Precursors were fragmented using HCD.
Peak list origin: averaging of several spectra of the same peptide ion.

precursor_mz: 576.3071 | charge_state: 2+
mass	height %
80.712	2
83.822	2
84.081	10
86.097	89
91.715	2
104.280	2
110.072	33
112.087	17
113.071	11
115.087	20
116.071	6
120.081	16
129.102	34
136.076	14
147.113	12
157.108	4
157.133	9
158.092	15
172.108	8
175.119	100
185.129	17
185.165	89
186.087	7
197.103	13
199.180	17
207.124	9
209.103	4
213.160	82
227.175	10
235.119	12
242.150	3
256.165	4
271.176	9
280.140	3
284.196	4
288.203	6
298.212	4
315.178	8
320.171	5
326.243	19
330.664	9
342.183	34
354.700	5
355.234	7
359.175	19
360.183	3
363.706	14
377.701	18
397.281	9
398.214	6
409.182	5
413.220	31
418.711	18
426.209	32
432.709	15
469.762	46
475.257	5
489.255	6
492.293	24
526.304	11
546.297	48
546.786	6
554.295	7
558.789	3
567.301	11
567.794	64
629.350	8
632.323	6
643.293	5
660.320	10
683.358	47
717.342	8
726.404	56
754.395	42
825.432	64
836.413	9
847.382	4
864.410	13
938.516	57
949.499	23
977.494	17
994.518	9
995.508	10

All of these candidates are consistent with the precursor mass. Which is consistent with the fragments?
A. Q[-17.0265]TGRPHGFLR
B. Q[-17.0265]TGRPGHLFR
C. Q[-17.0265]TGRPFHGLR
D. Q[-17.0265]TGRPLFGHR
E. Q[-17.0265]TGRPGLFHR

Q[-17.0265]TGRPHGFLR, candidate A.

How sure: 99%
Fragment assignments: [(86.097, "immonium L/I"), (110.072, "immonium H"), (112.087, "immonium R-NH3"), (120.081, "immonium F"), (157.108, "y1-H2O"), (158.092, "y1-NH3"), (175.119, "y1"), (271.176, "y2-NH3"), (288.203, "y2"), (315.178, "y5(2+)"), (330.664, "b6(2+)"), (359.175, "b7(2+)"), (363.706, "y6(2+)"), (398.214, "a4"), (409.182, "b4-NH3"), (426.209, "b4"), (432.709, "b8(2+)"), (489.255, "b9(2+)"), (492.293, "y4"), (567.301, "prec-H2O(2+)"), (567.794, "prec-NH3(2+)"), (629.350, "y5"), (632.323, "a6"), (643.293, "b6-NH3"), (660.320, "b6"), (717.342, "b7"), (726.404, "y6"), (836.413, "a8"), (847.382, "b8-NH3"), (864.410, "b8"), (949.499, "a9"), (977.494, "b9")]